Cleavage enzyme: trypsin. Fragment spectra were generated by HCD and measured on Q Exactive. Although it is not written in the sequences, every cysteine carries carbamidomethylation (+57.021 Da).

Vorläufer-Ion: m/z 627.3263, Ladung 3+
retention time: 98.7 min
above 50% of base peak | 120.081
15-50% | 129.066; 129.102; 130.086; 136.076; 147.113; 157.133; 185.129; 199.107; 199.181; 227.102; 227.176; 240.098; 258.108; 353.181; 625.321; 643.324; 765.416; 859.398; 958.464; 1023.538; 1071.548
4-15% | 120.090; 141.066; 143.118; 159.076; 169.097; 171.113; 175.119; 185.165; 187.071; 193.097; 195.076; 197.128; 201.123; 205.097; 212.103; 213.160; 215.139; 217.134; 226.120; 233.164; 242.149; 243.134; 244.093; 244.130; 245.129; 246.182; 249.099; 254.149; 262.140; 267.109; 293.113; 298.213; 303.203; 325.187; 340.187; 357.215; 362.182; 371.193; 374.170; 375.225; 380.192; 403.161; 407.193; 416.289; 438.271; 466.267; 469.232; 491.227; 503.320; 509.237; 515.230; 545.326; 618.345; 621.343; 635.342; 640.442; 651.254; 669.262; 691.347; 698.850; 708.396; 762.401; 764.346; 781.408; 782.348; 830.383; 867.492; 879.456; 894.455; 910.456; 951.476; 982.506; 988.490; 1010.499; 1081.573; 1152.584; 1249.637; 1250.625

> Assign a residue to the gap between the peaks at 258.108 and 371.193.
The difference is 113.085, which corresponds to leucine or isoleucine (L/I), residue mass 113.084.

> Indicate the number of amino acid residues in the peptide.
It has 15 residues.

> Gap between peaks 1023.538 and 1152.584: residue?
For a gap of 129.046, the match is glutamate (E), with residue mass 129.043.

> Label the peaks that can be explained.
147.113	y1 +K
262.140	y2 +D
375.225	y3 +I
503.320	y4 +K
618.345	y5 +D
781.408	y6 +Y
910.456	y7 +E
1023.538	y8 +I
1152.584	y9 +E
1249.637	y10 +P
625.321	y10^2+
698.850	y11^2+ +F
258.108	b2 +EQ
371.193	b3 +L
129.102	y1-H2O
130.086	y1-NH3
244.130	y2-H2O
357.215	y3-H2O
240.098	b2-H2O
353.181	b3-H2O
466.267	b4-H2O
1081.573	b9-H2O
340.187	PEI internal
374.170	FPE internal
407.193	YDK internal
469.232	PEIE internal
120.081	F immonium
136.076	Y immonium

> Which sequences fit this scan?
EQLIFPEIEYDKIDK (very high)

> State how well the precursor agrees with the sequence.
Theoretical m/z 627.3278; mass error -2.4 ppm.